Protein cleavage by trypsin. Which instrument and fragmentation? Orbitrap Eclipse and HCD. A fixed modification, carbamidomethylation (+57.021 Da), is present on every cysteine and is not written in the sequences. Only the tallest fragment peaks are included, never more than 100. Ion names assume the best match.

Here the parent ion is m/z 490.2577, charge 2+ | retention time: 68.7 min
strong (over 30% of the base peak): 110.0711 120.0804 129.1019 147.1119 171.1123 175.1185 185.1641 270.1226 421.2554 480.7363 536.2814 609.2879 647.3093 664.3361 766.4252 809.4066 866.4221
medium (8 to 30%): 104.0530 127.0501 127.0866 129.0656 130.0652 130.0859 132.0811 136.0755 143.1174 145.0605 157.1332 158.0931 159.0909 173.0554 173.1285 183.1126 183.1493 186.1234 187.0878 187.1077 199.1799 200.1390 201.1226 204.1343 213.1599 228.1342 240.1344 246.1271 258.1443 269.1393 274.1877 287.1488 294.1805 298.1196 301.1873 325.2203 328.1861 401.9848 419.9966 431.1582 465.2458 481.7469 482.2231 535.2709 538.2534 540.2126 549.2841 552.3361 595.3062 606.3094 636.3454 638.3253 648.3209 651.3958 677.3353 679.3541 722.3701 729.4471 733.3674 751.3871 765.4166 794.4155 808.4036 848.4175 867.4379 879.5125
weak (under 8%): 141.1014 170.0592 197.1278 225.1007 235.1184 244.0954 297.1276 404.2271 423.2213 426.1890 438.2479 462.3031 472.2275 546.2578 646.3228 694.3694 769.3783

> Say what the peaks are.
y1 147.1119, y2 294.1805, y3 423.2213, y4 538.2534, y5 609.2879, y6 722.3701, y7 809.4066, y8 866.4221, b2 171.1123, b3 258.1443, y1-18 129.1019, y1-17 130.0859, y8-18 848.4175, b3-18 240.1344, a2 143.1174, precursor-17(2+) 481.7469, imm. F 120.0804

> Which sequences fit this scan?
{"LGSLADEFK": 0.99}

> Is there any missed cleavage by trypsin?
No, none.

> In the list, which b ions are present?
b2 and b3.